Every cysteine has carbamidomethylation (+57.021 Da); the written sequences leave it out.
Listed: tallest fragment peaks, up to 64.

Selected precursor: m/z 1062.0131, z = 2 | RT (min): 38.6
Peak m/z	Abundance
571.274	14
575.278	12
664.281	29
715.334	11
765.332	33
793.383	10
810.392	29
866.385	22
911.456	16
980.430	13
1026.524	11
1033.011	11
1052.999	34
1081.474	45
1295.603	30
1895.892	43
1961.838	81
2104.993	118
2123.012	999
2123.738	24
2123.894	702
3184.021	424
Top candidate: LNNQTGSLTITNTTTEDSGR
How sure: 90%
Mods: none
Precursor mass error: -1.0 ppm
Residues whose order the peaks leave open: L1-N2, N3-T5, G6-S7, T9-I10, T15-R20
Peak annotations: {"b5": 571.274, "y6": 664.281, "b7": 715.334, "y7": 765.332, "y8": 866.385, "b9-H2O": 911.456, "y9": 980.430, "precursor-H2O²⁺": 1052.999, "y10": 1081.474, "y12": 1295.603, "y18": 1895.892, "precursor": 2123.012}

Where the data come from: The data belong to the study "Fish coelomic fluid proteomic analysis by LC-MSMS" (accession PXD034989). Digestion: trypsin. The measurements were made on timsTOF Pro.